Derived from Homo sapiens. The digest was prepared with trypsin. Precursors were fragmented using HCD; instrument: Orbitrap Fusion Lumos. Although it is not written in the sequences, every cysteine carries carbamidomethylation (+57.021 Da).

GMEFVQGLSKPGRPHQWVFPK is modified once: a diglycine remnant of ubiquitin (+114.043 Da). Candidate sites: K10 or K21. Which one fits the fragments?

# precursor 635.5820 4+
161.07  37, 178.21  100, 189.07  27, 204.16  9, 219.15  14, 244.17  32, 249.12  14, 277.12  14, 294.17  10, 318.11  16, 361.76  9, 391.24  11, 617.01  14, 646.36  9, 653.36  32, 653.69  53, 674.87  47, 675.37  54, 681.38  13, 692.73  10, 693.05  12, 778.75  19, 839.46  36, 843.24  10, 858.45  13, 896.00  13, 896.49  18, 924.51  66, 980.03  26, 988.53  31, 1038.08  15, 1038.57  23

The peptide is GMEFVQGLSK[GG]PGRPHQWVFPK; the site is K10. Take y2+ at 244.17, y11++ at 674.87 and y8+ at 1038.57: this evidence fits K10 and not K21.

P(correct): 99%
Assignments: 161.07 a2+, 189.07 b2+, 244.17 y2+, 249.12 EF-CO internal, 277.12 EF internal, 318.11 b3+, 391.24 y3+, 674.87 y11++, 675.37 y11++ M+1, 839.46 y13++, 896.00 y14++, 924.51 y15++, 980.03 y16-NH3++, 988.53 y16++, 1038.08 y17++, 1038.57 y8+